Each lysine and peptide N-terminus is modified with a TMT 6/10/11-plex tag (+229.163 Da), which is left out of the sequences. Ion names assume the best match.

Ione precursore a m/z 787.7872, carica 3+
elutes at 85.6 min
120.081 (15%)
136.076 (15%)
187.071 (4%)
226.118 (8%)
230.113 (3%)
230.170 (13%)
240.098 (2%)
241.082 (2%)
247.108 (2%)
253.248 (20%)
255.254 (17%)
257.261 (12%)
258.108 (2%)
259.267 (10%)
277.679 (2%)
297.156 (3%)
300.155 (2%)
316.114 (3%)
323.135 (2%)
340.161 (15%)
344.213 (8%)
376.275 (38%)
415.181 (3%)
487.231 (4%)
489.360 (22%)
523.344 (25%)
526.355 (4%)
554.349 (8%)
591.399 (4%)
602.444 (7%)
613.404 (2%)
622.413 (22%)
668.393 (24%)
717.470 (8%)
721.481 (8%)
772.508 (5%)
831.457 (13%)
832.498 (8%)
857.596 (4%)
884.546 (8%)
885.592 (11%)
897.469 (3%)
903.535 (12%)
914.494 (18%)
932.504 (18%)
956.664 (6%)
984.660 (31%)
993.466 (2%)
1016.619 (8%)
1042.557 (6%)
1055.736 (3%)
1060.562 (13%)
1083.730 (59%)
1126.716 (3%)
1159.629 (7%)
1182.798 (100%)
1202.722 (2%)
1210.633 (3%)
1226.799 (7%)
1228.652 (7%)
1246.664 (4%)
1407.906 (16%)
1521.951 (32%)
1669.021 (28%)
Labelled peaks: 376.275 = y1 | 489.360 = y2 | 602.444 = y3 | 717.470 = y4 | 832.498 = y5 | 903.535 = y6 | 1016.619 = y7 | 1202.722 = y9 | 344.213 = b1 | 554.349 = b3 | 668.393 = b4 | 831.457 = b5 | 932.504 = b6 | 1060.562 = b7 | 1159.629 = b8 | 1246.664 = b9 | 914.494 = b6-18 | 1042.557 = b7-18 | 1228.652 = b9-18 | 526.355 = a3 | 300.155 = int. LAD | 415.181 = int. LADD | 136.076 = Y immonium | 230.170 = cleaved tag
Sequence: NPLNYTQVSVLADDILK
Confidence: confident
PTMs: only the fixed ones
Precursor error: +1.7 ppm
Explained intensity: 35%
Cleavages seen: 15 of 16
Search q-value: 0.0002
Observed mass: 2360.340 Da

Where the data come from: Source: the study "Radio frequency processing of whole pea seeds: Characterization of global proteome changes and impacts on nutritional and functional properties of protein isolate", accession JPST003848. Derived from Lathyrus oleraceus subsp. oleraceus. Sample conditions: material: seed protein isolate. enzyme=trypsin. The measurements were made on Q Exactive.